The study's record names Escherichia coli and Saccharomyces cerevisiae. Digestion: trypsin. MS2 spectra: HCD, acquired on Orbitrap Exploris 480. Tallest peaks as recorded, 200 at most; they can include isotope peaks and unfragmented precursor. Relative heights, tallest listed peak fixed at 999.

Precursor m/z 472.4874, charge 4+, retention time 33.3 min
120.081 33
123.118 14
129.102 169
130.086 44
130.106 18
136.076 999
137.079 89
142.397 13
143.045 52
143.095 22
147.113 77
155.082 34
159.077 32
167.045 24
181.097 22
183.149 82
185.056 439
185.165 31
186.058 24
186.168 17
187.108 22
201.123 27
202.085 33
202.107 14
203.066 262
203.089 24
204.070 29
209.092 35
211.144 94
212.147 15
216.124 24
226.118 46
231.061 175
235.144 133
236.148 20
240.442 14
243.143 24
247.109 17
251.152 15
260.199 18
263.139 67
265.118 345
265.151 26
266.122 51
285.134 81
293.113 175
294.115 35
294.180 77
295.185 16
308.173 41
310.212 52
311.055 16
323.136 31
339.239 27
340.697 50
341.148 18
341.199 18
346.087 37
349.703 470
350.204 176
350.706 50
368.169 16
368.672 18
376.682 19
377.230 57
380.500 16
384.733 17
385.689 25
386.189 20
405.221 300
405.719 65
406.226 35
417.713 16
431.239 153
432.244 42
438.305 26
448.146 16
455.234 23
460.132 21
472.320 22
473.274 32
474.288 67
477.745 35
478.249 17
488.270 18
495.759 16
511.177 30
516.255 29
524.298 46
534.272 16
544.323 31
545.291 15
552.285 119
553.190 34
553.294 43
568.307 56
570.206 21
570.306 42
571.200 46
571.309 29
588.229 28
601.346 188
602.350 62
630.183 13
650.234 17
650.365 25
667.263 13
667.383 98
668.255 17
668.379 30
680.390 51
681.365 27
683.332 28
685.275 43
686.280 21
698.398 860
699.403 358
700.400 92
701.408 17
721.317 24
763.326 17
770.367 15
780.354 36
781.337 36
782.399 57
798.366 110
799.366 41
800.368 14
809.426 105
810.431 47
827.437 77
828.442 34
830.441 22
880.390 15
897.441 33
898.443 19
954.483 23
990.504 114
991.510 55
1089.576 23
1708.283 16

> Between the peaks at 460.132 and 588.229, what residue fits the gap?
The interval measures 128.097 and matches lysine (K), residue mass 128.095.

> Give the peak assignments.
147.113: y1 +K
294.180: y2 +F
431.239: y3 +H
216.124: y3 2+
544.323: y4 +L
601.346: y5 +G
201.123: y5 3+
698.398: y6 +P
349.703: y6 2+
827.437: y7 +E
990.504: y8 +Y
495.759: y8 2+
1089.576: y9 +V
545.291: y9 2+
650.365: y11 2+ +PL
231.061: b2 +DD
346.087: b3 +D
460.132: b4 +N
588.229: b5 +K
685.275: b6 +P
798.366: b7 +L
897.441: b8 +V
129.102: y1-H2O
130.086: y1-NH3
681.365: y6-NH3
809.426: y7-H2O
405.221: y7-H2O 2+
570.206: b5-H2O
571.200: b5-NH3
667.263: b6-H2O
668.255: b6-NH3
780.354: b7-H2O
781.337: b7-NH3
203.066: a2
770.367: a7
155.082: PG internal
183.149: PL-CO internal
211.144: PL internal
235.144: VY-CO internal
243.143: NK internal
251.152: LH internal
263.139: VY internal
265.118: YE-CO internal
285.134: HF internal
293.113: YE internal
308.173: GLH internal
310.212: PLV internal
339.239: KPL internal
438.305: KPLV internal
473.274: PLVY internal
120.081: imm. F
136.076: imm. Y
130.106: y1-H2O M+1
137.079: imm. Y M+1
204.070: a2 M+1
212.147: PL internal M+1
236.148: VY-CO internal M+1
266.122: YE-CO internal M+1
294.115: YE internal M+1
295.185: y2 M+1
350.204: y6 2+ M+1
350.706: y6 2+ M+2
405.719: y7-H2O 2+ M+1
432.244: y3 M+1
602.350: y5 M+1
686.280: b6 M+1
699.403: y6 M+1
700.400: y6 M+2
701.408: y6 M+3
799.366: b7 M+1
800.368: b7 M+2
810.431: y7-H2O M+1
828.442: y7 M+1
898.443: b8 M+1
991.510: y8 M+1

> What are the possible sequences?
DDDNKPLVYEPGLHFK, probability 99%

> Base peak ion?
m/z 136.076 represents imm. Y, namely the immonium ion of tyrosine.